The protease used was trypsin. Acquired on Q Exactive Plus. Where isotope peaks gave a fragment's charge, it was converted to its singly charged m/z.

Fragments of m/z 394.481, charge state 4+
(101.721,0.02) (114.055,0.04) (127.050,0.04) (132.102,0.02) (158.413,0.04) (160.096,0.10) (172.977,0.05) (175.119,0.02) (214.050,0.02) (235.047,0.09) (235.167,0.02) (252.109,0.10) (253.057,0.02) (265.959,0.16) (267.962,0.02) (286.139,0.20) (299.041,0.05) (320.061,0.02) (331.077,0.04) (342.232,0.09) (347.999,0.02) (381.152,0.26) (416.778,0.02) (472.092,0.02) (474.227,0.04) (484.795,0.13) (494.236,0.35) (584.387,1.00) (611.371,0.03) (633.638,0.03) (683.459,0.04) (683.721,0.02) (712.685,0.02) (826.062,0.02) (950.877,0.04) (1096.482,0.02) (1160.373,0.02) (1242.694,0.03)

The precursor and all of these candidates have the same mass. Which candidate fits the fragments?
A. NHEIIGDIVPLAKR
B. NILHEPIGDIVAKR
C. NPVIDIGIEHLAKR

NHEIIGDIVPLAKR, labeled A.

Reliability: near certain
Assigned peaks:
m/z 584.387: y5
m/z 494.236: b4
m/z 381.152: b3
m/z 286.139: internal-IGD
m/z 484.795: y9^2+
m/z 252.109: b2
m/z 342.232: y6^2+
m/z 683.459: y6
m/z 175.119: y1